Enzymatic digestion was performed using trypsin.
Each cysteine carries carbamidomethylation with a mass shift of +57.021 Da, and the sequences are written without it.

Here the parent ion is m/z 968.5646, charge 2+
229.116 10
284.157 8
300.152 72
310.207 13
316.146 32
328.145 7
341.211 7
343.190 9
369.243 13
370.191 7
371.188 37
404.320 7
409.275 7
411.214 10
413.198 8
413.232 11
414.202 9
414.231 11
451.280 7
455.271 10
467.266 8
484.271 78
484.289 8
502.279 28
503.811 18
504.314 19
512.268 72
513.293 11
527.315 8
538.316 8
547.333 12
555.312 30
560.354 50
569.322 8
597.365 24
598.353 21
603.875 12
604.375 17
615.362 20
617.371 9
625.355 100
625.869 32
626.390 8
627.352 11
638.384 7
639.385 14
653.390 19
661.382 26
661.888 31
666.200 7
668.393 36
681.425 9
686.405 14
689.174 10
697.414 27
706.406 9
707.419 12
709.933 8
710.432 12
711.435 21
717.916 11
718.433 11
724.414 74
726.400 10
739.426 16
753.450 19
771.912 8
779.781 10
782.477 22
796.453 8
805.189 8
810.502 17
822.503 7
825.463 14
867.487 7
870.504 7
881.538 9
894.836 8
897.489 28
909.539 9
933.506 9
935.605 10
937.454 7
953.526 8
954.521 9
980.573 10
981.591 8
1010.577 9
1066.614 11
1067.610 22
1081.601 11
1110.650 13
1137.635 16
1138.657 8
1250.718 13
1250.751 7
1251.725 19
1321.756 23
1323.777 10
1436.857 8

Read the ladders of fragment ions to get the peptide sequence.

A neutral mass of 1935.115 Da follows from the precursor at m/z 968.5646 with charge 2+.

y series, reading in from the C-terminus, initial value water plus a proton (19.018):
y(n) 502.279: +483.261 = a stretch that the mass alone does not identify
y(n) 615.362: +113.083 = L/I
y(n) 686.405: +71.043 = A
How far from the last y ion to MH+? 1249.72 = a stretch that the mass alone does not identify

b series, read from the N-terminus, beginning at a proton (1.007):
b2 229.116: +228.109 = a gap that fits D + L/I, or E + V, or M + P (order open)
b3 316.146: +87.030 = S
b4 413.198: +97.052 = P
b5 512.268: +99.070 = V
b6 625.355: +113.087 = L/I
b7 724.414: +99.059 = V
b8 825.463: +101.049 = T
b9 953.526: +128.063 = Q
b10 1066.614: +113.088 = L/I
b11 1137.635: +71.021 = A
b13 1321.756: +184.121 = a gap that fits A + L/I (order open)

Across the two ladders, b 1137.635 to the complement of y 686.405: 113.09 = L/I

Partial sequence: {228.109}SPVLVTQLALAL{483.261}. Any L could be I.

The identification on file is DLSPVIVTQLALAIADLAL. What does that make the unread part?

- DL: calculated 228.111, observed 228.109
- ADLAL: calculated 483.269, observed 483.261
The peptide's calculated mass is 1935.129 Da.

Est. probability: 99%
Matched peaks: y(5) = 502.28; y(6) = 615.36; y(7) = 686.41; y(9) = 870.50; b(2) = 229.12; b(3) = 316.15; b(4) = 413.20; b(5) = 512.27; b(6) = 625.36; b(7) = 724.41; b(8) = 825.46; b(9) = 953.53; b(10) = 1066.61; b(11) = 1137.64; b(12) = 1250.75; b(13) = 1321.76; y(4)-H2O = 413.23; y(5)-H2O = 484.27; y(6)-H2O = 597.37; y(7)-H2O = 668.39; b(7)-H2O = 706.41; int SPV = 284.16; int IAD = 300.15; int PVI = 310.21; int LALA = 369.24; int AIAD = 371.19; int PVIV = 409.28; int TQLA = 414.23; int PVIVTQ = 638.38; b(9) isotope = 954.52